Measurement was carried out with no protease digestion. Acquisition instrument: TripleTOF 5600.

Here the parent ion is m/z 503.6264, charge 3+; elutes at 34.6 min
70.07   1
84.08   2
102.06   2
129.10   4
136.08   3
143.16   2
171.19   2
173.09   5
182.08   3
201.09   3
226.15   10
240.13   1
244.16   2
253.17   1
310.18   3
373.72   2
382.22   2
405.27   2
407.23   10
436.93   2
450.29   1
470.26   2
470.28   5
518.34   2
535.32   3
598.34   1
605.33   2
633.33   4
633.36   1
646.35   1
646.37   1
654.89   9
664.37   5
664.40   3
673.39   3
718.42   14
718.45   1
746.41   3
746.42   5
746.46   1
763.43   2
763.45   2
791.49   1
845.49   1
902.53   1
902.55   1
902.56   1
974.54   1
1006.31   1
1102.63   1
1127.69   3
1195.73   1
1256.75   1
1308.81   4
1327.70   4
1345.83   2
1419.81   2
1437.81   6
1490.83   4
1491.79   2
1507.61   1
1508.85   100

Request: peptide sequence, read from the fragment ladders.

From precursor m/z 503.6264 and charge 3+, the neutral mass comes to 1507.857 Da.

From the C-terminus, the y series, with water plus one proton (19.018) as its origin:
y1 182.08: +163.06 = Y
y2 310.18: +128.10 = K
y3 407.23: +97.05 = P
y4 535.32: +128.09 = K
y5 664.37: +129.05 = E
y6 763.43: +99.06 = V
y ion 1437.81: +674.38 = a stretch of undetermined residues
Going from the last y ion to the whole peptide (MH+): 71.05 = A

The b series goes from the N-terminus, and its starting value is a proton (1.007):
b2 201.09: +200.08 = a gap that may be A + E (this step gives no order)
b4 470.28: +269.19 = a gap that may be L/I + R (this step gives no order)
b5 633.33: +163.05 = Y
b6 746.42: +113.09 = L/I
b7 845.49: +99.07 = V
b8 974.54: +129.05 = E
b9 1102.63: +128.09 = K
From: last b ion; to: whole peptide (MH+ - H2O); difference: 388.22 = a stretch of undetermined residues

Given the precursor mass, the b ion at 201.09 and the y ion at 1437.81 break bonds that are 129.03 apart: E

Putting the steps together: AE<269.19>YLVEKPKY. This is not a full sequence. Leu and Ile weigh the same, so both are written L.

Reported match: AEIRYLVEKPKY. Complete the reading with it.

- IR: calculated 269.185, observed 269.19
The peptide's calculated mass is 1507.840 Da.

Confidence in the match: very high
Annotation:
- precursor, 1508.85
- a6, 718.42
- y3, 407.23
- y10++, 654.89
- y11, 1437.81
- a2, 173.09
- b6, 746.42
- b4, 470.28
- y5, 664.37
- b5, 633.33
- y4, 535.32
- y6-NH3, 746.41
- y2, 310.18
- b11++, 664.40
- y1, 182.08
- b2, 201.09
- imm Y, 136.08
- y6, 763.43
- y6++, 382.22
- y11-H2O, 1419.81
- b6++, 373.72
- b9, 1102.63
- b7, 845.49
- y10-NH3++, 646.37
- y9++, 598.34
- b8, 974.54
- y5-H2O, 646.35